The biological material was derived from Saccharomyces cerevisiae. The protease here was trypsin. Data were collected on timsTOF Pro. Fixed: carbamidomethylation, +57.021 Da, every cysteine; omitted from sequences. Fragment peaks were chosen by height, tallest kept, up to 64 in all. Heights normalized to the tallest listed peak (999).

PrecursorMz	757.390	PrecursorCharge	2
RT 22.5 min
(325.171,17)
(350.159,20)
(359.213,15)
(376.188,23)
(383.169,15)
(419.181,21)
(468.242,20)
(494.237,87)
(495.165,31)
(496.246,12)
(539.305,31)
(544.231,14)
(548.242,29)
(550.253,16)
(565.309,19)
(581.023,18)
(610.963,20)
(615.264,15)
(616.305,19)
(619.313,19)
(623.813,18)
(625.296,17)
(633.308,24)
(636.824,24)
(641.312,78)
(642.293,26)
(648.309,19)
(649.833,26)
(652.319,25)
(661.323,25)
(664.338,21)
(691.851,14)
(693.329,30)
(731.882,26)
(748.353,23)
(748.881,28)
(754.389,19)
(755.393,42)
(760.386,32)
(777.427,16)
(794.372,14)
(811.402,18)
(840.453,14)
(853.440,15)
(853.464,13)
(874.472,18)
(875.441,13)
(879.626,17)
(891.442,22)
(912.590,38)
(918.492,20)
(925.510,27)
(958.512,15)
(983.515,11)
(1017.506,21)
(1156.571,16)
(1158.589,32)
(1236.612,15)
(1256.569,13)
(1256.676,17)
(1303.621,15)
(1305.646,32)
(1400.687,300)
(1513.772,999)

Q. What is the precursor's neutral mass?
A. By the relation M = (m/z − 1.00728) × 2, M is 1512.765 Da.

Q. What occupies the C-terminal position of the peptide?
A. Arginine (R).

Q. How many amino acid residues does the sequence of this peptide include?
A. Peptide length = 13 residues.

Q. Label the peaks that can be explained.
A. 494.237 [y4], 641.312 [y5 +F], 754.389 [y6 +I], 853.464 [y7 +V], 1156.571 [y10 +SSE], 1303.621 [y11 +F], 652.319 [y11^2], 1400.687 [y12 +P], 661.323 [b6], 760.386 [b7 +V], 691.851 [y12-H2O^2], 748.881 [p-NH3^2], 1513.772 [p]

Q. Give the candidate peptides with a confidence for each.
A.
  IPFSSEVIFSTMR, confident

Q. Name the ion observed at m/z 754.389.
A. m/z 754.389 is assigned as y6, that is, the last 6 residues (IFSTMR), charge 1+.

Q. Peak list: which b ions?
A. b6 and b7.

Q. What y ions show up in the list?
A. y4, y5, y6, y7, y10, y11 and y12.